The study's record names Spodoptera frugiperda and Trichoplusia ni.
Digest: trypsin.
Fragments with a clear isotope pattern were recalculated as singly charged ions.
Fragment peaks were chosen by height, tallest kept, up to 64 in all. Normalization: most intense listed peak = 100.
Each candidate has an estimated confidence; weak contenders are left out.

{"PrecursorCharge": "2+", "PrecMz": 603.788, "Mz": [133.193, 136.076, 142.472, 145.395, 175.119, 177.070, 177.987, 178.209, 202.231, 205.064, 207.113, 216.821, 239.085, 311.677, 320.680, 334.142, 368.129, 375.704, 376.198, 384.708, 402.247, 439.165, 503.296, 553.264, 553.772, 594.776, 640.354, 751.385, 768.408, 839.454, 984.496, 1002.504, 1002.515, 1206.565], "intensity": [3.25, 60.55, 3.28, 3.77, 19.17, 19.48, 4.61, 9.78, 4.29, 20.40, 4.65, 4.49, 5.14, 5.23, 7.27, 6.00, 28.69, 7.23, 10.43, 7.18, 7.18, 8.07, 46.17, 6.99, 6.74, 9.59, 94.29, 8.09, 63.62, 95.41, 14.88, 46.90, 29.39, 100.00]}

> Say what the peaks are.
imm(Y)	136.08
y1	175.12
a2	177.07
b2	205.06
y5-H2O++	311.68
y5++	320.68
b3	368.13
y6-H2O++	375.70
y6-NH3++	376.20
y6++	384.71
y3	402.25
b4	439.17
y4	503.30
y9++	553.26
parent-H2O++	594.78
y5	640.35
y6-NH3	751.39
y6	768.41
y7	839.45
y8-H2O	984.50
y8	1002.52
parent	1206.57

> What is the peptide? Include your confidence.
TCYAQHTQVR (near certain)

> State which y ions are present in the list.
y1, y3, y4, y5, y6, y7, y8 and y9.

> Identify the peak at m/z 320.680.
Peak at m/z 320.680, assigned y5++: the last 5 residues (HTQVR), charge 2+.

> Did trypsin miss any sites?
It has none.

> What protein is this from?
Small ribosomal subunit protein eS1 (Q95V35, Spodoptera frugiperda), residues 156 to 165.